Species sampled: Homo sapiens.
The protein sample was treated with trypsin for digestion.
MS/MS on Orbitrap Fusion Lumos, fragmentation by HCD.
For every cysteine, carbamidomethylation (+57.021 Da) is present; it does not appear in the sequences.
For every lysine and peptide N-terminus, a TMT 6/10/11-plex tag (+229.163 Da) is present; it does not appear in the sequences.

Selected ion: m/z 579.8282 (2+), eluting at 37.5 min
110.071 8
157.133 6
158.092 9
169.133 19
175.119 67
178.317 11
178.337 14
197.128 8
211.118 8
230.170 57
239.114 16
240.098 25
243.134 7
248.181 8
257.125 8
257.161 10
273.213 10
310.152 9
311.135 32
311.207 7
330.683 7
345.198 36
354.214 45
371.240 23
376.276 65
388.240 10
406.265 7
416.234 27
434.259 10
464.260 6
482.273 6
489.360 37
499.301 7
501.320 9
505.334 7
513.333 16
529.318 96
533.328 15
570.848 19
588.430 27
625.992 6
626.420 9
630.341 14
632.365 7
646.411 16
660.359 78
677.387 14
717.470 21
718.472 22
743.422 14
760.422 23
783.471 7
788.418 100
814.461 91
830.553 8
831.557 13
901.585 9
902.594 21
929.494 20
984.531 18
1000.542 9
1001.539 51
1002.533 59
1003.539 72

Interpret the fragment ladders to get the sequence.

At charge 2+, a precursor m/z of 579.8282 gives a neutral mass of 1157.642 Da.

Reading the y ions from the C-terminus, with water plus a proton (19.018) as the start:
y1 175.119: +156.101 = R
y3 371.240: +196.121 = a gap, perhaps P + V
y4 499.301: +128.061 = Q
y5 630.341: +131.040 = M
y6 743.422: +113.081 = L/I
y7 814.461: +71.039 = A
The gap from the last y ion to the whole peptide (MH+) is 344.19, which corresponds to D with the terminal +229.16

b series from the N-terminal end, starting value H+ (1.007):
b1 345.198: +344.191 = D with the terminal +229.16
b2 416.234: +71.036 = A
b3 529.318: +113.084 = L/I
b4 660.359: +131.041 = M
b5 788.418: +128.059 = Q
b7 984.531: +196.113 = a gap, perhaps P + V
MH+ minus water minus the last b ion: 156.11 = R

Reading, N- to C-terminus: DALMQ(196.113 Da)R (unresolved stretches are given as masses). Any L could be I.

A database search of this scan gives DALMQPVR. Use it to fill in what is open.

Gap 196.113 -> PV (196.121)
The peptide's calculated mass is 1157.643 Da.

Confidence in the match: very strong
Marked peaks:
* 158.092 = y(1)-NH3
* 169.133 = internal PV-CO
* 175.119 = y(1)
* 197.128 = internal PV
* 230.170 = whole tag
* 257.161 = y(2)-NH3
* 345.198 = b(1)
* 354.214 = y(3)-NH3
* 371.240 = y(3)
* 388.240 = a(2)
* 416.234 = b(2)
* 482.273 = y(4)-NH3
* 499.301 = y(4)
* 501.320 = a(3)
* 529.318 = b(3)
* 630.341 = y(5)
* 632.365 = a(4)
* 660.359 = b(4)
* 743.422 = y(6)
* 760.422 = a(5)
* 788.418 = b(5)
* 814.461 = y(7)
* 984.531 = b(7)